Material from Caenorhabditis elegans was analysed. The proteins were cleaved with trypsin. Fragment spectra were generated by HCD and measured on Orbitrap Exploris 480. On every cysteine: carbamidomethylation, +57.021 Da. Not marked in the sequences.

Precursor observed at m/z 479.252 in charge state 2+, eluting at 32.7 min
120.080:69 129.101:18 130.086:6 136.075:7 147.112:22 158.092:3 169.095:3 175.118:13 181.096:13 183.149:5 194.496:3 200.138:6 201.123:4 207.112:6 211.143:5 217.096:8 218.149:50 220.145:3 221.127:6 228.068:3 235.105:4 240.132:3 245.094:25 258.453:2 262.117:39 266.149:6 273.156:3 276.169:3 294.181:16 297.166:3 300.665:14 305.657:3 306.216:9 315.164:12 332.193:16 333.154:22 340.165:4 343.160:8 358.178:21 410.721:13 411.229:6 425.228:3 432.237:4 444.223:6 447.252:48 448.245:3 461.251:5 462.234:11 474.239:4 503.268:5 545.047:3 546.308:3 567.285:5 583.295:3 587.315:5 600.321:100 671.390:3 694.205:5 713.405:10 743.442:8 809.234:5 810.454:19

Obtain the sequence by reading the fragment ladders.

The precursor sits at m/z 479.252 with charge 2+, so the neutral mass is 956.489 Da.

y-ion series, C-terminus onward, starting at 19.018 (water plus a proton):
y1 175.118: +156.100 = R
y3 432.237: +257.119 = perhaps A + W, or E + K, or E + Q (order unknown)
y4 503.268: +71.031 = A
y5 600.321: +97.053 = P
y6 713.405: +113.084 = L/I
y7 810.454: +97.049 = P
Gap between the last y ion and the whole peptide (MH+): 147.04 = M(+15.99)

From a start of one proton (1.007), the b ions read from the N-terminal end:
b2 245.094: +244.087 = perhaps D + E, or M(+15.99) + P (order unknown)
b3 358.178: +113.084 = L/I

Reading, N- to C-terminus: M[+15.9949]PLPA[gap 257.119]R (unresolved stretches are given as masses). L stands for leucine or isoleucine, which have the same mass.

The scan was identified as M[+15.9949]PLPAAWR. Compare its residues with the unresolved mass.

AW weighs 257.116, for the gap of 257.119.
The peptide's calculated mass is 956.490 Da.

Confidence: 0.99
Ion assignments: 158.092 = y1-NH3; 175.118 = y1; 181.096 = b2-CH4SO; 217.096 = a2; 240.132 = int. PAA; 245.094 = b2; 294.181 = b3-CH4SO; 300.665 = y5^2; 340.165 = b3-H2O; 358.178 = b3; 432.237 = y3; 447.252 = parent-CH4SO^2; 503.268 = y4; 583.295 = y5-NH3; 600.321 = y5; 713.405 = y6; 810.454 = y7